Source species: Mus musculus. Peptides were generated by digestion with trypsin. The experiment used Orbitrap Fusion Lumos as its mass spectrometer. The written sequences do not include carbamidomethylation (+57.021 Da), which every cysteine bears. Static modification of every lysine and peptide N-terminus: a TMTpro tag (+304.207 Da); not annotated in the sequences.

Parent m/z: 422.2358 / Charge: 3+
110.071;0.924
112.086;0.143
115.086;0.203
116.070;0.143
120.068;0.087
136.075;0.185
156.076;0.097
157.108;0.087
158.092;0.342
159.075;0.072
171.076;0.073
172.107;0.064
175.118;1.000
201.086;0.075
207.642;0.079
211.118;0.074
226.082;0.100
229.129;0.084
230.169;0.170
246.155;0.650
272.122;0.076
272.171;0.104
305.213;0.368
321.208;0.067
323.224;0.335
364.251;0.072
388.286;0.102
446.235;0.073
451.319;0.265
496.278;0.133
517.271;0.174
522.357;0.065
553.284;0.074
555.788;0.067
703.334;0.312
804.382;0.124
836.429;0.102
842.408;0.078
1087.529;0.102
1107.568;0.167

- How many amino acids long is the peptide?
  9 residues long.

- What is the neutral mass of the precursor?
  Subtract 1.00728 from the m/z and multiply the result by 3: 1263.686 Da.

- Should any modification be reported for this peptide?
  Negative.

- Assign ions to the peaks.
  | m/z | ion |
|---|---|
| 175.12 | y1 |
| 246.16 | y2 |
| 446.24 | y4 |
| 517.27 | y5 |
| 703.33 | y7 |
| 157.11 | y1-18 |
| 158.09 | y1-17 |
| 229.13 | y2-17 |
| 842.41 | y8-17 |
| 272.12 | internal EAA |
| 112.09 | imm(R-17) |
| 305.21 | cleaved tag |

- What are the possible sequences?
  TRGEAAEAR
Probability: 0.99
Could also be: none close

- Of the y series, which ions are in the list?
  y1, y2, y4, y5 and y7.

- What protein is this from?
  A-kinase anchor protein 8 (Akap8, Q9DBR0), residues 639 to 647.

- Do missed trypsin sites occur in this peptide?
  The chain stayed uncut after R2, which makes 1.